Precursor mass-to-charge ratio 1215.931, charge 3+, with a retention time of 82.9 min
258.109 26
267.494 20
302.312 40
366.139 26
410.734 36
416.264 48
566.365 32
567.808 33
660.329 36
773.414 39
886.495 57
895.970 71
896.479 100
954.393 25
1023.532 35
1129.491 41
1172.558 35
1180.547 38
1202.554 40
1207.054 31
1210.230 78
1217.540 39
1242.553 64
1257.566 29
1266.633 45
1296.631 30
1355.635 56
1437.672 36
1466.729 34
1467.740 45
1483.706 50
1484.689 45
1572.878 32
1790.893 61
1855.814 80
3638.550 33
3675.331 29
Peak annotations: 258.11 internal QE, 416.26 y3, 567.81 y9-NH3^2+, 660.33 y5, 773.41 y6, 886.50 y7, 895.97 y15^2+, 896.48 y15^2+ M+1, 1129.49 b9, 1210.23 prec-NH3^3+, 1242.55 b10, 1266.63 y10, 1355.64 b11, 1483.71 b12, 1855.81 b15
Peptide: SYIDRDSEYLLQENEPNLSLDQHLLEDLQR [very likely]
Modifications: none
Molecular formula: C157H245N43O57
Calculated mass: 3644.7594 Da
Taxon: Mus musculus
Neutral mass: 3644.771 Da
Residues the ladder does not order: S1-Y9, E13-E15, P16-L20, D21-H23, E26-D27, L28-R30

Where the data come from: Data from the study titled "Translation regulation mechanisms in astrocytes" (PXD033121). Organism of origin: Mus musculus. Proteins were digested with trypsin. Run on Q Exactive HF, fragmented with HCD.